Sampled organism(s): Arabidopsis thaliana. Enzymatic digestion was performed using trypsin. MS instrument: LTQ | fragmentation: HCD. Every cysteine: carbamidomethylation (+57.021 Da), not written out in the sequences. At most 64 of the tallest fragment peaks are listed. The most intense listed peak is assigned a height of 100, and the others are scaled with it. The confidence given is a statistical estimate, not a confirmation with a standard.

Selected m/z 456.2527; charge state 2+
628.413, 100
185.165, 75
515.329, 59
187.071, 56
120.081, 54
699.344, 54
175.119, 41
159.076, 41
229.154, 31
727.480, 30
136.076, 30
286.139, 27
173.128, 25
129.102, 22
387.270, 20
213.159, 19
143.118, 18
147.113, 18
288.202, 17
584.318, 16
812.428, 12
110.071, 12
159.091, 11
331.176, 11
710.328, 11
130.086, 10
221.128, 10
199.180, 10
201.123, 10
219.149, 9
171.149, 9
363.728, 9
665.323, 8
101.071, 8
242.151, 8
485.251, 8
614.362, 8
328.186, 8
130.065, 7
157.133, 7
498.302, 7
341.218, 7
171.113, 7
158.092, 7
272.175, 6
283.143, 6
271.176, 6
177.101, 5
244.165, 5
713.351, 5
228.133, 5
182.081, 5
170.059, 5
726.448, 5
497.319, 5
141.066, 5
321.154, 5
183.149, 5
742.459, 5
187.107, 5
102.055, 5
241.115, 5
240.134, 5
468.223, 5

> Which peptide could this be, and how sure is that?
VIDVFYR
Certainty: 99%
Close rivals: nothing close

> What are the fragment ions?
175.12 -> y1; 485.25 -> y3; 584.32 -> y4; 699.34 -> y5; 812.43 -> y6; 213.16 -> b2; 328.19 -> b3; 158.09 -> y1-NH3; 321.15 -> y2-NH3; 468.22 -> y3-NH3; 185.17 -> a2; 120.08 -> immonium F; 136.08 -> immonium Y

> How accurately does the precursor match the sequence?
A theoretical m/z of 456.2529 puts the error at -0.4 ppm.